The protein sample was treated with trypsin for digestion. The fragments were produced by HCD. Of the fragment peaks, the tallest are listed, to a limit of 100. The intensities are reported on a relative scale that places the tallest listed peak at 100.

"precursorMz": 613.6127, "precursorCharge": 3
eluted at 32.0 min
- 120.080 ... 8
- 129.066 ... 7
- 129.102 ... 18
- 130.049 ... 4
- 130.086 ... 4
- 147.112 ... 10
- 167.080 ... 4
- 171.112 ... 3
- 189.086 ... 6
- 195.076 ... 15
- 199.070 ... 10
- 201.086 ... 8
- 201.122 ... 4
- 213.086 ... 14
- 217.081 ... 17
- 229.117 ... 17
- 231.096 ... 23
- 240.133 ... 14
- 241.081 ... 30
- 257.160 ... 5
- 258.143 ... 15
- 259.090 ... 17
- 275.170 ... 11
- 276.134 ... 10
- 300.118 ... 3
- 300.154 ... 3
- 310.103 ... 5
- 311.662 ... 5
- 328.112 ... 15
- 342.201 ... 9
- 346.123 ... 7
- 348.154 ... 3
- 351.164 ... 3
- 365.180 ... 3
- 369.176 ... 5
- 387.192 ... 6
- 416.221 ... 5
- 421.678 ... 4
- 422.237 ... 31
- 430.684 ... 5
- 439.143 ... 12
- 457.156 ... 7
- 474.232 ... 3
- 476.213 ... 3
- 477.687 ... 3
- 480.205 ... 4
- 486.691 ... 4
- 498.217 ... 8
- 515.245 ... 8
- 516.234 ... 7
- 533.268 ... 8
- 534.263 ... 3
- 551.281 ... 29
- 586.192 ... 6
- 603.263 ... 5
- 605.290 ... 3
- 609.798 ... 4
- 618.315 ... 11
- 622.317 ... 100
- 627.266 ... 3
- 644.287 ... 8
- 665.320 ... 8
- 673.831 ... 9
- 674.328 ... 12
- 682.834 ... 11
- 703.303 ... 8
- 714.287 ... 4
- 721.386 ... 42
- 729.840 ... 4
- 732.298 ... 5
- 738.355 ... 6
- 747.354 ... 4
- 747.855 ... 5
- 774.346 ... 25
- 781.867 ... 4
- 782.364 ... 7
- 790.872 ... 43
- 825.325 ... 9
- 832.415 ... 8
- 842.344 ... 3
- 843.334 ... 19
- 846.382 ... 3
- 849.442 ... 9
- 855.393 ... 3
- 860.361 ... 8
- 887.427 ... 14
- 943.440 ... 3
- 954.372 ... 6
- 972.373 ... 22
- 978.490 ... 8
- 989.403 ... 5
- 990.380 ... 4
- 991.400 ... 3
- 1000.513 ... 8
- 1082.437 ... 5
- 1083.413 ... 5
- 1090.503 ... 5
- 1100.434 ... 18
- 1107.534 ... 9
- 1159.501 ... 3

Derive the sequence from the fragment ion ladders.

The precursor, m/z 613.6127 with charge state 3+, has neutral mass 1837.816 Da.

The y series is read from the C-terminus and starts from water plus a proton (19.018):
y1 147.112: +128.094 = K
y2 275.170: +128.058 = Q
y3 422.237: +147.067 = F
y4 551.281: +129.044 = E
y5 622.317: +71.036 = A
y6 721.386: +99.069 = V
y7 849.442: +128.056 = Q
y8 978.490: +129.048 = E
y9 1107.534: +129.044 = E
Whole peptide (MH+) minus the last y ion: 731.29 = a gap (residues unknown)

Reading the b ions from the N-terminus, with a proton (1.007) as the start:
b2 259.090: +258.083 = a gap consistent with E + E
b3 346.123: +87.033 = S
b ion 732.298: +386.175 = a gap (residues unknown)
b ion 990.380: +258.082 = a gap consistent with E + E

Reading, N- to C-terminus: [258.083 Da]S[386.175 Da]EEQVAEFQK (unresolved stretches are given as masses).

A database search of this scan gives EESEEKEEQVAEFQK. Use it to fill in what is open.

EE weighs 258.085, for the gap of 258.083.
EEK weighs 386.180, for the gap of 386.175.
Peptide mass: 1837.822 Da (calculated).

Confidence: 0.99
Fragment annotation: 147.112 y1+; 275.170 y2+; 422.237 y3+; 551.281 y4+; 622.317 y5+; 311.662 y5++; 721.386 y6+; 849.442 y7+; 978.490 y8+; 1107.534 y9+; 618.315 y10++; 682.834 y11++; 747.354 y12++; 790.872 y13++; 855.393 y14++; 259.090 b2+; 346.123 b3+; 732.298 b6+; 990.380 b8+; 129.102 y1-H2O+; 130.086 y1-NH3+; 257.160 y2-H2O+; 258.143 y2-NH3+; 533.268 y4-H2O+; 605.290 y5-NH3+; 832.415 y7-NH3+; 416.221 y7-H2O++; 1090.503 y9-NH3+; 609.798 y10-NH3++; 673.831 y11-H2O++; 674.328 y11-NH3++; 738.355 y12-H2O++; 781.867 y13-H2O++; 782.364 y13-NH3++; 846.382 y14-H2O++; 241.081 b2-H2O+; 328.112 b3-H2O+; 457.156 b4-H2O+; 586.192 b5-H2O+; 714.287 b6-H2O+; 843.334 b7-H2O+; 972.373 b8-H2O+; 486.691 b8-H2O++; 1100.434 b9-H2O+; 231.096 a2+; 171.112 int. VA; 189.086 int. ES-CO; 199.070 int. ES-H2O; 201.086 int. AE; 217.081 int. ES; 276.134 int. FQ; 300.154 int. VAE; 348.154 int. AEF; 476.213 int. AEFQ; 515.245 int. KEEQ; 120.080 imm. F; 747.855 y12++ isotope